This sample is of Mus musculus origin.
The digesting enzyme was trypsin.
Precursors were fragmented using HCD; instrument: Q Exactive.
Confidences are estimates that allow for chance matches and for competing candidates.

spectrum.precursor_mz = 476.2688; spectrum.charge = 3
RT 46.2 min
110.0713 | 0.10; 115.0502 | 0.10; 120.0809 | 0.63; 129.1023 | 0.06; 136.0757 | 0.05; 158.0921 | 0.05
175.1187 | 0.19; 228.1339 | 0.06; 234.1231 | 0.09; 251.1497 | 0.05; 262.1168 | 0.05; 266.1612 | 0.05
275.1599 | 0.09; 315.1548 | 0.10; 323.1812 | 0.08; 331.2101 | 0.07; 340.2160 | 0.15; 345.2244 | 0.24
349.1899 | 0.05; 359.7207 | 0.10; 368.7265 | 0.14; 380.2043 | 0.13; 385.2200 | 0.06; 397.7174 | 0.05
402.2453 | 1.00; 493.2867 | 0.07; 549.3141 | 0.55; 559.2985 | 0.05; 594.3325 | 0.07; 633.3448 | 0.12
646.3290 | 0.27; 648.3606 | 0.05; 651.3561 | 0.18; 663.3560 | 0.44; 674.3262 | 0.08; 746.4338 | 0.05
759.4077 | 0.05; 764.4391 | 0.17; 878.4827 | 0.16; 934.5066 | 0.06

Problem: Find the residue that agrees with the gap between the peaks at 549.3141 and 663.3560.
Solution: The distance between the peaks is 114.0419, which fits the residue mass of asparagine (N), 114.0429.

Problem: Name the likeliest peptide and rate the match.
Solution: K[GG]HLGTLNFGGIR
Confidence: 99%

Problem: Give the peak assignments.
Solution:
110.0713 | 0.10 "imm H"; 115.0502 | 0.10 "int(GG)"; 120.0809 | 0.63 "imm F"; 129.1023 | 0.06 "?"; 136.0757 | 0.05 "?"; 158.0921 | 0.05 "y(1)-NH3"
175.1187 | 0.19 "y(1)"; 228.1339 | 0.06 "int(LN)"; 234.1231 | 0.09 "int(NF-CO)"; 251.1497 | 0.05 "int(HL)"; 262.1168 | 0.05 "int(NF)"; 266.1612 | 0.05 "?"
275.1599 | 0.09 "y(5)++"; 315.1548 | 0.10 "?"; 323.1812 | 0.08 "?"; 331.2101 | 0.07 "?"; 340.2160 | 0.15 "?"; 345.2244 | 0.24 "y(3)"
349.1899 | 0.05 "?"; 359.7207 | 0.10 "?"; 368.7265 | 0.14 "?"; 380.2043 | 0.13 "b(2)"; 385.2200 | 0.06 "y(4)-NH3"; 397.7174 | 0.05 "?"
402.2453 | 1.00 "y(4)"; 493.2867 | 0.07 "b(3)"; 549.3141 | 0.55 "y(5)"; 559.2985 | 0.05 "?"; 594.3325 | 0.07 "?"; 633.3448 | 0.12 "b(5)-H2O"
646.3290 | 0.27 "y(6)-NH3"; 648.3606 | 0.05 "?"; 651.3561 | 0.18 "b(5)"; 663.3560 | 0.44 "y(6)"; 674.3262 | 0.08 "?"; 746.4338 | 0.05 "b(6)-H2O"
759.4077 | 0.05 "y(7)-NH3"; 764.4391 | 0.17 "b(6)"; 878.4827 | 0.16 "b(7)"; 934.5066 | 0.06 "y(9)"

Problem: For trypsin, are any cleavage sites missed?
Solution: Zero missed sites.